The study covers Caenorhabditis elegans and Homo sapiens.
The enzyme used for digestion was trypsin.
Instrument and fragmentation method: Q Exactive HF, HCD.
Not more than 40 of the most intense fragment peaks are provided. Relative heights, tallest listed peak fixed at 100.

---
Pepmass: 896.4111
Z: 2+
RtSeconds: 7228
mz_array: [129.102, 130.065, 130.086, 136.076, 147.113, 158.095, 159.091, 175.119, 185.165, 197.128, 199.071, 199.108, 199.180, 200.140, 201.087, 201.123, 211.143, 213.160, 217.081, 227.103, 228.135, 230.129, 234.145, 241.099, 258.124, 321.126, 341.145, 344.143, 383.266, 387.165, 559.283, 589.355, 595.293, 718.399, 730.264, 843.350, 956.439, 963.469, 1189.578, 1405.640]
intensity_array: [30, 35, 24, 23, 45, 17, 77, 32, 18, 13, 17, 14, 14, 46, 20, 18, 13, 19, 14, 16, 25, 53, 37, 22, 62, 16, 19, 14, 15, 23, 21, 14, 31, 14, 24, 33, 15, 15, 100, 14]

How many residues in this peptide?
Number of residues: 15.

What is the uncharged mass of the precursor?
1790.808 Da; that is (m/z − 1.00728) times 2.

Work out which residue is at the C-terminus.
Lysine, i.e. K.

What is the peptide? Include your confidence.
WAESEPENMEELISK
Probability correct: 99%
Next best: none

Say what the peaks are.
147.113 y1; 234.145 y2; 589.355 y5; 718.399 y6; 1189.578 y10; 595.293 y10^2+; 1405.640 y12; 258.124 b2; 387.165 b3; 129.102 y1-H2O; 130.086 y1-NH3; 230.129 a2; 199.071 internal ES-H2O; 199.108 internal EP-CO; 201.087 internal AE; 201.123 internal IS; 217.081 internal ES; 227.103 internal EP; 341.145 internal PEN; 159.091 immonium W